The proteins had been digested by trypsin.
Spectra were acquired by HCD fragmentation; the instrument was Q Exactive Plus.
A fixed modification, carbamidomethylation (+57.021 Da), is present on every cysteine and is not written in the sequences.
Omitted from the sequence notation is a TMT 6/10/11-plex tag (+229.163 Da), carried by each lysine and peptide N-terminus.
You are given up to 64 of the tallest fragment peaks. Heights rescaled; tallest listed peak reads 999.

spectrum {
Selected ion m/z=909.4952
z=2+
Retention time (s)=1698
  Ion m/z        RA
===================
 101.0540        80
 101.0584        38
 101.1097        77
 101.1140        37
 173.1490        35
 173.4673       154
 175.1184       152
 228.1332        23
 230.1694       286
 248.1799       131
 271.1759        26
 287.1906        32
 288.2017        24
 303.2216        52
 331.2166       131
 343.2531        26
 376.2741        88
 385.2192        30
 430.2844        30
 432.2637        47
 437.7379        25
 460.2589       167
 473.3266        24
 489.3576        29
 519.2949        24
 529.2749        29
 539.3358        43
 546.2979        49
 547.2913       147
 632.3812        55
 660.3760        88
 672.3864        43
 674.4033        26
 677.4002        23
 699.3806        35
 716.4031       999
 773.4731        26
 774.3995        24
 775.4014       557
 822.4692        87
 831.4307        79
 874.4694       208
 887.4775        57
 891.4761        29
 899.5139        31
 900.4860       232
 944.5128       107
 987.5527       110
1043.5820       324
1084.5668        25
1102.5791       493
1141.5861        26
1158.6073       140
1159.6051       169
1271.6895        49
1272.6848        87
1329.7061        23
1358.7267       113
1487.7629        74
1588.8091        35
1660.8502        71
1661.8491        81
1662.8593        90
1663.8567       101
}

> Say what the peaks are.
y1 (175.1184), internal NI (228.1332), cleaved tag (230.1694), y2-NH3 (271.1759), y2 (288.2017), a1 (303.2216), b1 (331.2166), y3-NH3 (385.2192), a2 (432.2637), b2 (460.2589), a3 (519.2949), b3-H2O (529.2749), y5 (546.2979), b3 (547.2913), a4 (632.3812), b4 (660.3760), y7-NH3 (699.3806), y7 (716.4031), b5 (775.4014), y8 (831.4307), b6 (874.4694), precursor-H2O++ (900.4860), y9 (944.5128), b7 (987.5527), y10 (1043.5820), b8-H2O (1084.5668), b8 (1102.5791), b9-H2O (1141.5861), y11 (1158.6073), b9 (1159.6051), y12 (1271.6895), b10 (1272.6848), b11 (1329.7061), y13 (1358.7267), y14 (1487.7629)

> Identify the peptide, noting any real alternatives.
TESIDVLDGLGSNIR
Match confidence: high, 99%